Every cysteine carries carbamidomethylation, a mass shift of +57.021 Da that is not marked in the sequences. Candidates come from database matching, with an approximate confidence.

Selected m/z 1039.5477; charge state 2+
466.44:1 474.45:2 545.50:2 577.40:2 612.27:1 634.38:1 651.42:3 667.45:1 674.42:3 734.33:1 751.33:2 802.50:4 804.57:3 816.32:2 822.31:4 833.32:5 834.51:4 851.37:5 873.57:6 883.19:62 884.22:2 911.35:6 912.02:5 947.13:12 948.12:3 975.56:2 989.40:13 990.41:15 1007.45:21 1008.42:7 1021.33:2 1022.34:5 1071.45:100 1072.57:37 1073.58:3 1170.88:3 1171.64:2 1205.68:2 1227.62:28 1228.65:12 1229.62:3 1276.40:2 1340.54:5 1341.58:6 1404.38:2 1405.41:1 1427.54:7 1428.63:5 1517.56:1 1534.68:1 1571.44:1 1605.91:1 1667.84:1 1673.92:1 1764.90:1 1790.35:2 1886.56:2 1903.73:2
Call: GQAGPPE(me)SLGVPTAQEASVLR - 0.90
Molecular formula: C89H148N26O31; Calculated mass: 2077.0804 Da; Precursor mass error: +0.2 ppm; Backbone bonds with an ion: 12 of 20; Protein match: Nuclear receptor corepressor 2 (NCOR2, Q9Y618); Location: 1176-1196; Species: Homo sapiens; Residues whose order the peaks leave open: G1-Q2, P5-E7, G10-V11, P12-T13, A17-L20
Assignments:
545.50 → y5
651.42 → b7
674.42 → y6
802.50 → y7
833.32 → b9-H2O
851.37 → b9
873.57 → y8
883.19 → y17^2
911.35 → y18^2
947.13 → y19^2
989.40 → b11-H2O
990.41 → b11-NH3
1007.45 → b11
1008.42 → b11 isotope
1071.45 → y10
1072.57 → y10 isotope
1227.62 → y12
1228.65 → y12 isotope
1340.54 → y13
1341.58 → y13 isotope
1427.54 → y14
1428.63 → y14 isotope
1903.73 → b20

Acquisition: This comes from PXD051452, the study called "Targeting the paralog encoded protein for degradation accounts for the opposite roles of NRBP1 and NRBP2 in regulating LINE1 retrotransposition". Derived from Homo sapiens. Proteins were proteolysed with trypsin. MS2 resolution: low (0.5 m/z tolerance).